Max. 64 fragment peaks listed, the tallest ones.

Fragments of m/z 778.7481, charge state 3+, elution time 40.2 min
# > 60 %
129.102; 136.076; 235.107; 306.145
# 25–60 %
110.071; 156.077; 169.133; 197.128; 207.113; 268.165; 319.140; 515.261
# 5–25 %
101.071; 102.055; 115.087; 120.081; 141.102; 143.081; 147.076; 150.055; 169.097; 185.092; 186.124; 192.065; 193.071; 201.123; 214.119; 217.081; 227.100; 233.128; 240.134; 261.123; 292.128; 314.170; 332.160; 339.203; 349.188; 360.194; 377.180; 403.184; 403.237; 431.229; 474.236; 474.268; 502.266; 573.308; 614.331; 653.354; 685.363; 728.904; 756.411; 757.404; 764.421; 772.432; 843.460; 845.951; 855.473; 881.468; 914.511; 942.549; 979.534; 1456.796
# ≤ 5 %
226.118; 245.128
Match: YAAAPVAYAPAYAAKVAAVPVYH (confidence 99%)
Modified residues: none
Formula: C113H164N26O28
Calculated mass: 2333.2208 Da
Precursor mass error: +0.7 ppm
Share of listed intensity explained: 72%
Bonds covered: 15 of 22
Protein match: Cuticle protein 7-like (LOC103519424, A0A1S3DIR9)
Position in protein: 171-193
Measured neutral mass: 2333.222 Da
Fragment assignments: [(136.076, "imm. Y"), (306.145, "b3"), (235.107, "b2"), (156.077, "y1"), (110.071, "imm. H"), (515.261, "y4"), (169.133, "PV-CO internal"), (197.128, "PV internal"), (319.140, "y2"), (207.113, "a2"), (268.165, "APV internal"), (502.266, "PVAYA internal"), (169.097, "AP internal"), (377.180, "b4"), (881.468, "y17 2+"), (332.160, "YAP internal"), (431.229, "PVAY internal"), (728.904, "y14 2+"), (1456.796, "y14"), (141.102, "AP-CO internal"), (349.188, "a4"), (979.534, "y19 2+"), (240.134, "AAP internal"), (573.308, "b6"), (756.411, "y7"), (339.203, "AAPV internal"), (360.194, "PVY internal"), (764.421, "y15 2+"), (855.473, "y8"), (214.119, "AAA internal"), (115.087, "AA-CO internal"), (614.331, "y5"), (685.363, "y6"), (845.951, "y16 2+"), (143.081, "AA internal"), (474.236, "b5")]

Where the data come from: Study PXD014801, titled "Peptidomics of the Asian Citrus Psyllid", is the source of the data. Organism: Diaphorina citri. No protease was added before measurement. Instrument: Orbitrap Fusion Lumos.